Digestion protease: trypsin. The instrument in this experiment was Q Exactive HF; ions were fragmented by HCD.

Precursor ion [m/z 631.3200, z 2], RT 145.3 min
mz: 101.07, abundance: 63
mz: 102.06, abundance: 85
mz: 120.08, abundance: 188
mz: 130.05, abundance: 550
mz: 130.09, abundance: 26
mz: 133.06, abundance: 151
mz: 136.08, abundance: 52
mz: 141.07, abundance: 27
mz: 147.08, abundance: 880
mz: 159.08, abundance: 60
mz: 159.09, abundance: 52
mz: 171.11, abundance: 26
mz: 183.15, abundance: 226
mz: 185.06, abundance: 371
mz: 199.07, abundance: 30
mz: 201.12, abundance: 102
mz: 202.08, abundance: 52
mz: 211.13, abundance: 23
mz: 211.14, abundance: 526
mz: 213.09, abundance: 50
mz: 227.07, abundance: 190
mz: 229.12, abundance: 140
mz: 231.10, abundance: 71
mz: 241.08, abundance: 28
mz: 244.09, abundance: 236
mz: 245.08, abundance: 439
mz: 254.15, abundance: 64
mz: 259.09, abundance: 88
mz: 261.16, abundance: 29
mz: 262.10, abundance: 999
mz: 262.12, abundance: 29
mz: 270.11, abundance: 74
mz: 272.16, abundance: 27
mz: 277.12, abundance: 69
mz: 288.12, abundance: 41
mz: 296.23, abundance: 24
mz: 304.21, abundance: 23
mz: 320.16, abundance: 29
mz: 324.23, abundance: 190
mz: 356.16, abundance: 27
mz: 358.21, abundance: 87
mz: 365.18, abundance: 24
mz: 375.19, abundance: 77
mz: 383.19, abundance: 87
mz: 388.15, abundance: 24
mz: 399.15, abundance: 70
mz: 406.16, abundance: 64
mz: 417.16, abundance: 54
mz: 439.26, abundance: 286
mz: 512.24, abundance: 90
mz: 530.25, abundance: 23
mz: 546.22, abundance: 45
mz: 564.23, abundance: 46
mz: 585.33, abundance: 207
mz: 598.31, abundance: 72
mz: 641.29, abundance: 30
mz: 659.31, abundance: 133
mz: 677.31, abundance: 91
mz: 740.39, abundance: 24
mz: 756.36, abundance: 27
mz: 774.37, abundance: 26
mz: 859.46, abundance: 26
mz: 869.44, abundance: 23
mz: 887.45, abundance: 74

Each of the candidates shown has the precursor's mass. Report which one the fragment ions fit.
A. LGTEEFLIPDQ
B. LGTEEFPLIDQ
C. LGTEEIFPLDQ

Choice B, LGTEEFPLIDQ. b and y ions matched to peaks: 7 for A, 10 for B and 7 for C.

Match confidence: 99%
Interpreted peaks: y1+ 147.08; y2+ 262.10; y3+ 375.19; y5+ 585.33; b2+ 171.11; b3+ 272.16; b5+ 530.25; b6+ 677.31; b7+ 774.37; b8+ 887.45; y1-NH3+ 130.05; y2-H2O+ 244.09; y2-NH3+ 245.08; b3-H2O+ 254.15; b4-H2O+ 383.19; b5-H2O+ 512.24; b6-H2O+ 659.31; b7-H2O+ 756.36; b8-H2O+ 869.44; a8+ 859.46; internal GT-H2O 141.07; internal GT 159.08; internal PL-CO 183.15; internal ID-CO 201.12; internal PL 211.14; internal TE-H2O 213.09; internal ID 229.12; internal TE 231.10; internal EE-H2O 241.08; internal EE 259.09; internal GTE-H2O 270.11; internal EF 277.12; internal GTE 288.12; internal PLI 324.23; internal FPL 358.21; internal EEF-H2O 388.15; internal EEF 406.16; internal GTEE 417.16; internal PLID 439.26; Imm-Q 101.07; Imm-E 102.06; Imm-F 120.08